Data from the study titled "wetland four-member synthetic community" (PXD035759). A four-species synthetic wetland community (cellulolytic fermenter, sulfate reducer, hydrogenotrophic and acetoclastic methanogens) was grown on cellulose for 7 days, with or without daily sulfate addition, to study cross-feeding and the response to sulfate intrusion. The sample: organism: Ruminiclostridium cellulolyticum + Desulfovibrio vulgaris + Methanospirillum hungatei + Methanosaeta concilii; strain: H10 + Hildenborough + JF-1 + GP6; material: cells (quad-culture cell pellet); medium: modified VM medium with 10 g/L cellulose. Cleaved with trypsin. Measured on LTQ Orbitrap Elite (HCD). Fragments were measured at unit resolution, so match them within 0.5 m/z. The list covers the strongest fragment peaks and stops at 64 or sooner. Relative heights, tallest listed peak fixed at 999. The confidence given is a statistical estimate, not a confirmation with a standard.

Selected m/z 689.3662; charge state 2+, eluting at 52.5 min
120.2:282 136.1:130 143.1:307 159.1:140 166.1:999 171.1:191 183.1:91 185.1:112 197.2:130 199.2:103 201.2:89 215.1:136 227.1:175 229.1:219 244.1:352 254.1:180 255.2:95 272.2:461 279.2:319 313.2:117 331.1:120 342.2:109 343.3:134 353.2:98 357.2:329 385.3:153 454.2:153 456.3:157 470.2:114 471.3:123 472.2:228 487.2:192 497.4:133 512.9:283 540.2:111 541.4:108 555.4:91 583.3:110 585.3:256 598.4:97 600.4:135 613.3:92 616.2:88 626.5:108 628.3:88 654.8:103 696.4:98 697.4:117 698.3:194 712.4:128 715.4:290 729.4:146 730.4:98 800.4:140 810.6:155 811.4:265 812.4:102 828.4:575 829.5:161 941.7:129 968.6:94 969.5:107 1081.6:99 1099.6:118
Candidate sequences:
  IDINESGVITGLF [0.99]
Molecular formula: C62H100N14O21; Cleavages seen: 9 of 12; Protein's organism: Ruminiclostridium cellulolyticum; Measured neutral mass: 1376.718 Da; Order not fixed by the main ion series: I1-D2, S6-G7, T10-G11
Labelled peaks:
mz,ion
166.1,y1
279.2,y2
229.1,b2
342.2,b3
456.3,b4
585.3,b5
729.4,b7
828.4,b8
941.7,b9
1099.6,b11
712.4,b7-NH3
811.4,b8-NH3
1081.6,b11-H2O
201.2,a2
120.2,Imm-F
812.4,b8-NH3 iso1
829.5,b8 iso1